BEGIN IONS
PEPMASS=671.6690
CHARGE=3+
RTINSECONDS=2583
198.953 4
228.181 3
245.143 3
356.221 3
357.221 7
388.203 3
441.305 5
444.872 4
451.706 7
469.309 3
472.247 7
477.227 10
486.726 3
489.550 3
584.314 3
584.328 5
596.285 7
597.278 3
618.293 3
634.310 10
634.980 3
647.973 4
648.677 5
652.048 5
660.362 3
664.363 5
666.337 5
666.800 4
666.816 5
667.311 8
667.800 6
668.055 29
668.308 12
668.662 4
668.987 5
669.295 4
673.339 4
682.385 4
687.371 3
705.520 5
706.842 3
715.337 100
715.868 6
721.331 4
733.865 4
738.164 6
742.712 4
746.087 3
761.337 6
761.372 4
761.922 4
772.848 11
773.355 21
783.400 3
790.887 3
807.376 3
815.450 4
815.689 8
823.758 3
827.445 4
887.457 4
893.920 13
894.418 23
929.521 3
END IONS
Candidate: LLELDPPPEQ(+0.98)DVEHPGAR (moderate)
Neutral mass: 2011.985 Da
Annotated peaks: 356.221 = b3 | 469.309 = b4 | 584.328 = b5 | 596.285 = y16+++ | 618.293 = y11++ | 666.337 = y6 | 666.816 = y12++ | 706.842 = y13-NH3++ | 715.337 = y13++ | 772.848 = y14++ | 807.376 = b14++ | 893.920 = y16++ | 894.418 = y16++ M+1

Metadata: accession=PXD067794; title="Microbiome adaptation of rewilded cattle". Sample: Bos taurus. The study examines the gut microbiome of a herd of rewilded cattle foraging on forest plants, grasses and seaweeds, using metagenomics, metaproteomics and plant DNA sequencing. Faecal samples from one collection period were analysed by metaproteomics to see which forages are digested and how microbial functions look. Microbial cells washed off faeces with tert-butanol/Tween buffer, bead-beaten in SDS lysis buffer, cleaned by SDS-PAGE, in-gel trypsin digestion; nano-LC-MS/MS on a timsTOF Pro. Sample details: material: feces; setting: rewilded free-ranging herd, forest and coastal foraging; extract: microbial cell protein, in-gel tryptic digest. Protease: trypsin. Instrument: timsTOF Pro.